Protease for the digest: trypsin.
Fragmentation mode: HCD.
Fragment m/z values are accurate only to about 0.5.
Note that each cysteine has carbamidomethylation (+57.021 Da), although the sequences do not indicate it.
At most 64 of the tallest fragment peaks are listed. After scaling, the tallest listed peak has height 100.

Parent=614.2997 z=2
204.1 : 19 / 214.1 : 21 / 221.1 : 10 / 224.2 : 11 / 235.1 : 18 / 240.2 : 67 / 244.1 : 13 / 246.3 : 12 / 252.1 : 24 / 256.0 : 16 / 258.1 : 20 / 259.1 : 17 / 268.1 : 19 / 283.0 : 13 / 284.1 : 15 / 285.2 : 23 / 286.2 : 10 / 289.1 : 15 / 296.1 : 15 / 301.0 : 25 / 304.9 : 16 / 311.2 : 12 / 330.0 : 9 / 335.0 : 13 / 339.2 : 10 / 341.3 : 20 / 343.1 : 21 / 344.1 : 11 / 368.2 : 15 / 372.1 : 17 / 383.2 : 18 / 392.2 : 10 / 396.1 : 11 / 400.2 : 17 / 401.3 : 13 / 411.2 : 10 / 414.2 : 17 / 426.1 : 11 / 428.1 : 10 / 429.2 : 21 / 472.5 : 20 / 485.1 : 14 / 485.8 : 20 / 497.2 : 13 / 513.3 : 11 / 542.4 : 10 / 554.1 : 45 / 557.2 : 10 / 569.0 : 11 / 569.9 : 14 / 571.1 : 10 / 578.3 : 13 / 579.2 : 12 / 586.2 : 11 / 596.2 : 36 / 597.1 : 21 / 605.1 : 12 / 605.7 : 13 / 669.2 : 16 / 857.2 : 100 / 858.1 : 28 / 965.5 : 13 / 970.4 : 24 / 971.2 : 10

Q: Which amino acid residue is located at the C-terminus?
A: That is arginine (R).

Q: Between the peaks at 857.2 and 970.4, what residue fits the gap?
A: Delta = 113.2; match: leucine or isoleucine (L/I) (residue mass 113.1).

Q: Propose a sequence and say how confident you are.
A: GSLIGMDGAHNR
Chance of being right: 99%
Runners-up: n/a

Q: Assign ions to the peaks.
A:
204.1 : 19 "?" / 214.1 : 21 "?" / 221.1 : 10 "?" / 224.2 : 11 "?" / 235.1 : 18 "?" / 240.2 : 67 "b3-H2O" / 244.1 : 13 "?" / 246.3 : 12 "?" / 252.1 : 24 "?" / 256.0 : 16 "?" / 258.1 : 20 "b3" / 259.1 : 17 "?" / 268.1 : 19 "?" / 283.0 : 13 "?" / 284.1 : 15 "?" / 285.2 : 23 "?" / 286.2 : 10 "?" / 289.1 : 15 "y2" / 296.1 : 15 "?" / 301.0 : 25 "?" / 304.9 : 16 "?" / 311.2 : 12 "?" / 330.0 : 9 "?" / 335.0 : 13 "?" / 339.2 : 10 "?" / 341.3 : 20 "?" / 343.1 : 21 "a4" / 344.1 : 11 "?" / 368.2 : 15 "?" / 372.1 : 17 "?" / 383.2 : 18 "?" / 392.2 : 10 "?" / 396.1 : 11 "?" / 400.2 : 17 "a5" / 401.3 : 13 "?" / 411.2 : 10 "?" / 414.2 : 17 "?" / 426.1 : 11 "y3" / 428.1 : 10 "b5" / 429.2 : 21 "?" / 472.5 : 20 "?" / 485.1 : 14 "?" / 485.8 : 20 "y9^2" / 497.2 : 13 "y4" / 513.3 : 11 "?" / 542.4 : 10 "y10^2" / 554.1 : 45 "y5" / 557.2 : 10 "?" / 569.0 : 11 "?" / 569.9 : 14 "?" / 571.1 : 10 "?" / 578.3 : 13 "?" / 579.2 : 12 "?" / 586.2 : 11 "?" / 596.2 : 36 "?" / 597.1 : 21 "?" / 605.1 : 12 "prec-H2O^2" / 605.7 : 13 "?" / 669.2 : 16 "y6" / 857.2 : 100 "y8" / 858.1 : 28 "y8 13C" / 965.5 : 13 "?" / 970.4 : 24 "y9" / 971.2 : 10 "?"

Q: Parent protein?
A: Xylulose kinase (xylB, P39211), residues 354 to 365.

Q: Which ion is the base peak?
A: m/z: 857.2 | Ion: y8 | Description: the last 8 residues (GMDGAHNR), charge 1+

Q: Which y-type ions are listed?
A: y2, y3, y4, y5, y6, y8, y9 and y10.